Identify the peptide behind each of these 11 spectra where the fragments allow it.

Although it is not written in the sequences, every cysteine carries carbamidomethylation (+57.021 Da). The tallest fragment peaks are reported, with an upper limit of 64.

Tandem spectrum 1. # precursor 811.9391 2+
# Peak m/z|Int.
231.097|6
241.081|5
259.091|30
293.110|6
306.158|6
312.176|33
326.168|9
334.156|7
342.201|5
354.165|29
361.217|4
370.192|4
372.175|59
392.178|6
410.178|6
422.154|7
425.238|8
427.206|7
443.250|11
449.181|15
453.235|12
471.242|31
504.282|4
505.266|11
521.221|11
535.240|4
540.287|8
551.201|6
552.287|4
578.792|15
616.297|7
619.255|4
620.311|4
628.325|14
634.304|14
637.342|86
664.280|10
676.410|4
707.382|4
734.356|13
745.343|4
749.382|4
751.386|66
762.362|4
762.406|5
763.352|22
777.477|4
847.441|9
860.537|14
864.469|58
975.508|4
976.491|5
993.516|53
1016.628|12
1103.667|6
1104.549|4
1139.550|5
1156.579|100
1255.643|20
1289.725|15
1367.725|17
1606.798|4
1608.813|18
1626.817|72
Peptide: FWDASGVALRPLYK
Estimated confidence: very likely
Ions assigned:
676.410 y5
860.537 y7
1016.628 y9
1103.667 y10
1289.725 y12
334.156 b2
449.181 b3
664.280 b6
763.352 b7
552.287 b10++
745.343 b7-H2O
306.158 a2

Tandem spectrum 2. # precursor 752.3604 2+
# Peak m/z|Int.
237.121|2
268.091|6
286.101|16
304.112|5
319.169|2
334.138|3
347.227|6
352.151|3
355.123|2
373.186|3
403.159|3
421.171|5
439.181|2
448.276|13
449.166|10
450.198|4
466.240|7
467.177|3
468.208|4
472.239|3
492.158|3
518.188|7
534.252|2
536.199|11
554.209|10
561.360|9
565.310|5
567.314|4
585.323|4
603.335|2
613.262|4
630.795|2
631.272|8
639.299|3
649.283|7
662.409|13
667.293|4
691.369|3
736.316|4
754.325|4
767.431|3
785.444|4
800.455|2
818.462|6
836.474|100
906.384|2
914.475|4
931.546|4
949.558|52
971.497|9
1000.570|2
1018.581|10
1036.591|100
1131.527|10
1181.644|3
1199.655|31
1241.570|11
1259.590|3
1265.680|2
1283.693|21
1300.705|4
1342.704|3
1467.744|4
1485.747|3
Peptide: MLQCGYSVVFGSR
Estimated confidence: very likely
Ions assigned:
319.169 y3
466.240 y4
565.310 y5
914.475 y8
971.497 y9
1131.527 y10
1259.590 y11
1241.570 y11-H2O

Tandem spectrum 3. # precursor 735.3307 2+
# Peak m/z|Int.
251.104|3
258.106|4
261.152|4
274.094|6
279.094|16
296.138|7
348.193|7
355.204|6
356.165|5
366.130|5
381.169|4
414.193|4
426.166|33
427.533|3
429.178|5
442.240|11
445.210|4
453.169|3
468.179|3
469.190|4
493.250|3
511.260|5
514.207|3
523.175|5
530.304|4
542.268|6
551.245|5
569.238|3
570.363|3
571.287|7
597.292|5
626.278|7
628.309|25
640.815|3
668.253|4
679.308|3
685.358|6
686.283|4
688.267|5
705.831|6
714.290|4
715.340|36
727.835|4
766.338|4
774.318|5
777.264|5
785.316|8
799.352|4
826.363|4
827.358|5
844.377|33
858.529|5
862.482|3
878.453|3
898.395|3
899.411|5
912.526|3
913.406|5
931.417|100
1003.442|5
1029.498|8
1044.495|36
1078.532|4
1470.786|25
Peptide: YDFLSESGESHAK
Estimated confidence: near certain
Ions assigned:
355.204 y3
442.240 y4
571.287 y5
628.309 y6
715.340 y7
844.377 y8
931.417 y9
1044.495 y10
279.094 b2
426.166 b3
626.278 b5
826.363 y8-H2O
827.358 y8-NH3
913.406 y9-H2O
251.104 a2
296.138 int. SHA
348.193 int. FLS

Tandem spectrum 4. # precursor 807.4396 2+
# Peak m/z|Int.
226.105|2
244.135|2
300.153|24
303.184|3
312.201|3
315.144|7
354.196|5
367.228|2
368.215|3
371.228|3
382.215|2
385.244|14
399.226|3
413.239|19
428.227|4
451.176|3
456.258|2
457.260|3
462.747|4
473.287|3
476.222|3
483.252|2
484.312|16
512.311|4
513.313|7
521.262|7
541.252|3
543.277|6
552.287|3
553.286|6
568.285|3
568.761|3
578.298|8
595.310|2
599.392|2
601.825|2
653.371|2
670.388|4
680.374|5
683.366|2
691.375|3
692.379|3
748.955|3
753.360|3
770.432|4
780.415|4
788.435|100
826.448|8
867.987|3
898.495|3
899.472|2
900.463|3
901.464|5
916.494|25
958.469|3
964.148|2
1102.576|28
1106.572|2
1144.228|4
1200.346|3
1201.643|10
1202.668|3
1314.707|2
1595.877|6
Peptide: LEGLVWQPLCSLAK
Estimated confidence: near certain
Ions assigned:
578.298 y5
691.375 y6
788.435 y7
916.494 y8
1102.576 y9
1201.643 y10
300.153 b3
413.239 b4
512.311 b5
826.448 b7
770.432 y7-H2O
899.472 y8-NH3
543.277 y9-NH3++
680.374 b6-H2O
385.244 a4
484.312 a5
315.144 int. WQ
399.226 int. EGLV
456.258 int. GLVW

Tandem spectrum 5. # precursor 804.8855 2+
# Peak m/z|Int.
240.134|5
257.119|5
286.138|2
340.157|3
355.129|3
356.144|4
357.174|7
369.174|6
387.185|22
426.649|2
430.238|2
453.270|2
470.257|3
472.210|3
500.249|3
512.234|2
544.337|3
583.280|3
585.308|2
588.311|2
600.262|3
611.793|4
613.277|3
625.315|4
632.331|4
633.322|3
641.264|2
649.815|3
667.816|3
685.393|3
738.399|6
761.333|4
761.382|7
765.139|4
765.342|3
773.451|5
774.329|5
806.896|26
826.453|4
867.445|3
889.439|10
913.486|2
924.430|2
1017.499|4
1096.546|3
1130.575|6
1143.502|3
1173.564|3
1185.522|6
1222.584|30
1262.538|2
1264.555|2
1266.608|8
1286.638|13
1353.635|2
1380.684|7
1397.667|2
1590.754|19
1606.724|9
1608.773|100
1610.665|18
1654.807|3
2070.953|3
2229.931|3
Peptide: EKEPEEELYDLSK
Estimated confidence: near certain
Ions assigned:
625.315 y5
738.399 y6
867.445 y7
1222.584 y10
611.793 y10++
387.185 b3
613.277 b5
1262.538 b10
240.134 b2-H2O
369.174 b3-H2O

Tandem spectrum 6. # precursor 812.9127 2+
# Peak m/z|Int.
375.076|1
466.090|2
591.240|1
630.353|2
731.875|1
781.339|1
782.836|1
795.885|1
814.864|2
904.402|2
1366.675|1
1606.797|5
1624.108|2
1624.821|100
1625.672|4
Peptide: YSDASKLREEIEGK
Estimated confidence: toss-up
Ions assigned:
630.353 y11++
1624.821 precursor

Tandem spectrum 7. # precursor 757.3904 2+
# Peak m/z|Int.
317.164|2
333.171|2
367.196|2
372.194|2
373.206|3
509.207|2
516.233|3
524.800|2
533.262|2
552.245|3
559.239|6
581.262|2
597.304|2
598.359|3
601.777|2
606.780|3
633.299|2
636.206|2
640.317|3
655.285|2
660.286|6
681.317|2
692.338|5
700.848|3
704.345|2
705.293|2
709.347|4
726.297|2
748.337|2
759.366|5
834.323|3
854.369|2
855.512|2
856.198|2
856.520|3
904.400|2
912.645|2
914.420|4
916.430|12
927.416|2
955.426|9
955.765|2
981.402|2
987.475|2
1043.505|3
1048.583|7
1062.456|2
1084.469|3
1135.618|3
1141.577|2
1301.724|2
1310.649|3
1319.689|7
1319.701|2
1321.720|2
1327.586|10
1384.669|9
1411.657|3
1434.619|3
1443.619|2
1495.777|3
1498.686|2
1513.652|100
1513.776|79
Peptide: ILNEKPTTDEPEK
Estimated confidence: very likely
Ions assigned:
373.206 y3
916.430 y8
700.848 y12++
598.359 b5
1141.577 b10
692.338 y12-NH3++
1513.776 precursor

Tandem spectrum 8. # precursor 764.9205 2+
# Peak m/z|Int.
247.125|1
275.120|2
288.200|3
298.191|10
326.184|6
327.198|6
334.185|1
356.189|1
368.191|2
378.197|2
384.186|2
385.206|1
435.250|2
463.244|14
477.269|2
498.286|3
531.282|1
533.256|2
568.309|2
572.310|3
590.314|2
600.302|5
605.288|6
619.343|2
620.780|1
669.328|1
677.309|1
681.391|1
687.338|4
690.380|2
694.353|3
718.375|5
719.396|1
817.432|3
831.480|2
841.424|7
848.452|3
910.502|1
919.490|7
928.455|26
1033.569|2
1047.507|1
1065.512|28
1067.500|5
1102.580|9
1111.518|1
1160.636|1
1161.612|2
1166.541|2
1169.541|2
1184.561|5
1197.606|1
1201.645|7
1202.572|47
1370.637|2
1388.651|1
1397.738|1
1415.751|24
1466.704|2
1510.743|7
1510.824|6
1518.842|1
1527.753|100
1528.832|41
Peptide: IPGTGALASAAAAVSGSK
Estimated confidence: very likely
Ions assigned:
378.197 y4
477.269 y5
619.343 y7
690.380 y8
848.452 y10
919.490 y11
1160.636 y14
1415.751 y17
681.391 b8
910.502 b11
531.282 y6-NH3
572.310 y14-NH3++
1397.738 y17-H2O
1528.832 precursor

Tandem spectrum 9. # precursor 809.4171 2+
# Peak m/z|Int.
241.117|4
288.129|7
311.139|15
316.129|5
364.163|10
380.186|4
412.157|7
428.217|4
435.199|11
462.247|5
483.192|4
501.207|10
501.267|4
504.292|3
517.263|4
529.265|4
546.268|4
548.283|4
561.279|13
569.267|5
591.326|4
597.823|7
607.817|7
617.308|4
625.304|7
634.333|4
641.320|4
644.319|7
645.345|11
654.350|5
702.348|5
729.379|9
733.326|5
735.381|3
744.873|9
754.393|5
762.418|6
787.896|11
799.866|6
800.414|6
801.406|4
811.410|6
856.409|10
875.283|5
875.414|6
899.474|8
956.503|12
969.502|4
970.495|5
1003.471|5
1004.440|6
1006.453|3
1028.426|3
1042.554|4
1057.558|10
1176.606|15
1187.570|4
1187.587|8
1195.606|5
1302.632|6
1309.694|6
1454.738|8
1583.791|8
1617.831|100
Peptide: YFLHTGHLTIAGCK
Estimated confidence: near certain
Ions assigned:
364.163 y3
435.199 y4
548.283 y5
762.418 y7
899.474 y8
956.503 y9
1057.558 y10
654.350 y12++
1454.738 y13
311.139 b2
561.279 b4
856.409 b7
969.502 b8
1176.606 y11-H2O
645.345 y12-H2O++
644.319 b5-H2O
800.414 precursor-H2O++

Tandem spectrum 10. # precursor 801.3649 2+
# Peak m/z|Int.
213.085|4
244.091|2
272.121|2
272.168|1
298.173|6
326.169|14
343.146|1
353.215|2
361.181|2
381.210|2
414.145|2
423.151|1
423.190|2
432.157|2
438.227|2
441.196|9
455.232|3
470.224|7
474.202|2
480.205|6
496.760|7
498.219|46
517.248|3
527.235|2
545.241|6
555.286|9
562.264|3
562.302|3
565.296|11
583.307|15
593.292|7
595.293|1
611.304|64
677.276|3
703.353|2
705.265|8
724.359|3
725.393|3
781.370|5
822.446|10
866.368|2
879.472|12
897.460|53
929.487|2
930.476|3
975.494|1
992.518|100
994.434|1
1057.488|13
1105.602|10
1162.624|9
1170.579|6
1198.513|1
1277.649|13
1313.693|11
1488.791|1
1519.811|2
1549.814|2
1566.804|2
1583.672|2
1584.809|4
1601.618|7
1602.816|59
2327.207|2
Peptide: EAACLCPPGWVGER
Estimated confidence: very likely
Ions assigned:
361.181 y3
703.353 y6
897.460 y8
1057.488 y9
1170.579 y10
272.121 b3
432.157 b4
545.241 b5
705.265 b6
414.145 b4-H2O
527.235 b5-H2O
517.248 a5
677.276 a6

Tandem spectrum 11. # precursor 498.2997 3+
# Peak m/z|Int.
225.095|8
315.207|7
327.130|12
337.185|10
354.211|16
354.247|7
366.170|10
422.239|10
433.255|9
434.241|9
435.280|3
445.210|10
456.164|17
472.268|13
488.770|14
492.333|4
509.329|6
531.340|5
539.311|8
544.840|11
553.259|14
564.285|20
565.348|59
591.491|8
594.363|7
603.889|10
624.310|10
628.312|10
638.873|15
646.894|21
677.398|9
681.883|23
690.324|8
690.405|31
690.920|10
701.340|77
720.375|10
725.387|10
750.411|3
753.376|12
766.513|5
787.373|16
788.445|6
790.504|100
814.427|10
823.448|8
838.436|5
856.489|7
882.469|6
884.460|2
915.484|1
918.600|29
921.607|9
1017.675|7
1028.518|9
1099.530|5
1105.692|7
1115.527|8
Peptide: ISSTSVKPKPPPVR
Estimated confidence: very likely
Ions assigned:
565.348 y5
790.504 y7
918.600 y8
1017.675 y9
509.329 y9++
646.894 y12++
690.405 y13++
354.211 y3-NH3
594.363 y11-H2O++
681.883 y13-NH3++
315.207 int. SVK

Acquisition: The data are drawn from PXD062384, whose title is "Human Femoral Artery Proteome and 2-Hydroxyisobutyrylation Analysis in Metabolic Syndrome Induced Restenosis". Origin (species): Homo sapiens. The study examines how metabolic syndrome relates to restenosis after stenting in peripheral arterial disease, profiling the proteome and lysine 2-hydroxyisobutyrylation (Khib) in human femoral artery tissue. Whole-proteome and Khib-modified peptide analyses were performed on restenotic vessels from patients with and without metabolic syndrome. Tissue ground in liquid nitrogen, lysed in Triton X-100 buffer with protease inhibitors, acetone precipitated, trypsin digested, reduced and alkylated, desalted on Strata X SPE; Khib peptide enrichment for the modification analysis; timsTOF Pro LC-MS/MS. Proteins were proteolysed with trypsin. Instrument for these spectra: timsTOF Pro. Peaks come from MaxQuant's processed lists, in which most multiply charged fragments are given as 1+.